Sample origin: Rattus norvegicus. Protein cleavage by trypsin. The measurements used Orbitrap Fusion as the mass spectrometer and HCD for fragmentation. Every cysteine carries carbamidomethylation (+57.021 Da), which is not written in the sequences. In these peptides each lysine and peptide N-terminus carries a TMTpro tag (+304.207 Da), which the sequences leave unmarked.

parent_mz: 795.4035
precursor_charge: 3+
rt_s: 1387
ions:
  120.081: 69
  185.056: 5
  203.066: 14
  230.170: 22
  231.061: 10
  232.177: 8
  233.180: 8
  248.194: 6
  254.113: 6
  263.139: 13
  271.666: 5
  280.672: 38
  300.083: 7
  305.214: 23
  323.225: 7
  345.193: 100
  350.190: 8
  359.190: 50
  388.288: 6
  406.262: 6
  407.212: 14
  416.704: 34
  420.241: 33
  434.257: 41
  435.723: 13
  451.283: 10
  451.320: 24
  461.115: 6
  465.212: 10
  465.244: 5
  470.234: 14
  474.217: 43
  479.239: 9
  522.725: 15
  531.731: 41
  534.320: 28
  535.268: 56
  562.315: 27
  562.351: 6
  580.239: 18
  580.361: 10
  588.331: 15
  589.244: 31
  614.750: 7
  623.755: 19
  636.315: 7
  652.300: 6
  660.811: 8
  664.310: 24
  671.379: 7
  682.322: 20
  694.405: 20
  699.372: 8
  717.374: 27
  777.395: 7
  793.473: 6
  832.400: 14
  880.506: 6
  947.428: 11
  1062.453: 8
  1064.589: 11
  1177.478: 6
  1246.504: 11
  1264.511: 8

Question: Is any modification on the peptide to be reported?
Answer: Modifications to report: none.

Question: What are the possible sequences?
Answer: EQHNGSFTDPSSVNEK
Posterior probability: 0.99

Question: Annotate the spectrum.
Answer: [(120.081, "Imm-F"), (305.214, "intact tag"), (350.190, "b3²⁺"), (406.262, "a1"), (407.212, "b4²⁺"), (434.257, "b1"), (435.723, "b5²⁺"), (451.320, "y1"), (470.234, "b6-H2O²⁺"), (479.239, "b6²⁺"), (534.320, "a2"), (562.315, "b2"), (562.351, "y2-H2O"), (580.361, "y2"), (652.300, "b9-NH3²⁺"), (660.811, "b9²⁺"), (671.379, "a3"), (694.405, "y3"), (699.372, "b3"), (777.395, "y12-H2O²⁺"), (793.473, "y4"), (880.506, "y5"), (1064.589, "y7")]

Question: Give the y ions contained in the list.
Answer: y1, y2, y3, y4, y5 and y7.

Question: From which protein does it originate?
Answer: Vacuole membrane protein 1 (Vmp1, Q91ZQ0), residues 18 to 33.